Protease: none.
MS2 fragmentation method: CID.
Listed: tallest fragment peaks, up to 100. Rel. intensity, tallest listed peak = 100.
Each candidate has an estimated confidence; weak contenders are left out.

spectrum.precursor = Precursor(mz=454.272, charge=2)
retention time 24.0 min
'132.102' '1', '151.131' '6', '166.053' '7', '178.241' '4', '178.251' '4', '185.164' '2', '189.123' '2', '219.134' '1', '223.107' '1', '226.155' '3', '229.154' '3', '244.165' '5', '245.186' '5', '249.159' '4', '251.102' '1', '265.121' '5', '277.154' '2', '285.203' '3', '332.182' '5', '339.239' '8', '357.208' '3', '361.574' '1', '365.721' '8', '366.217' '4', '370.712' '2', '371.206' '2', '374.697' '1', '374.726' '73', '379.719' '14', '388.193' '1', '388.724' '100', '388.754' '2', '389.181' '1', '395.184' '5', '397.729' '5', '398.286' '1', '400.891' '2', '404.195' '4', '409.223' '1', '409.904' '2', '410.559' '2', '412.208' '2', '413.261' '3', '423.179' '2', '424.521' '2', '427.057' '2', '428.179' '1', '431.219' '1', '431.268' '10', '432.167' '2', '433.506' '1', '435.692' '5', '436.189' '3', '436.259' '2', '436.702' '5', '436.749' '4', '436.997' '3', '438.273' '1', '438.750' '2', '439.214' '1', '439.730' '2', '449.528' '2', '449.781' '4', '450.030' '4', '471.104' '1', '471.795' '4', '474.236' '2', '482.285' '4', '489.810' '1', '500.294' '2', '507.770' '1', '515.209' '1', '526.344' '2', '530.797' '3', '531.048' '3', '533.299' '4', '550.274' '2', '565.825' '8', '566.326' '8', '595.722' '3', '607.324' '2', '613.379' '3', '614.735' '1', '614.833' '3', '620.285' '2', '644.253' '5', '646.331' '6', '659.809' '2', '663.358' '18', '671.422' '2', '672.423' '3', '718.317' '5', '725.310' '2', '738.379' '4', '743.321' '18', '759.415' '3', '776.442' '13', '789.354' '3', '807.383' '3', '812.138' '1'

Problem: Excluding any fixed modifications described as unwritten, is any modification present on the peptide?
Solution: No.

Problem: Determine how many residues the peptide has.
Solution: Peptide length = 8 residues.

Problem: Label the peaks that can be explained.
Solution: [(132.102, "y1"), (245.186, "y2"), (285.203, "b2"), (413.261, "b4"), (500.294, "b5"), (663.358, "b6"), (332.182, "b6^2+"), (776.442, "b7"), (388.724, "b7^2+"), (482.285, "b5-H2O"), (646.331, "b6-NH3"), (759.415, "b7-NH3"), (379.719, "b7-H2O^2+")]

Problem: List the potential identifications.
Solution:
* KRGASYIL | 0.85
* KRAGSYLL | 0.15
Different peptides fit this precursor.
Likely interfering peptide: DPSQSEVM(+15.99)/2 at m/z 454.69, with y1 166.053, y2 265.121, b4 428.179, b5 515.209, b6 644.253, b7 743.321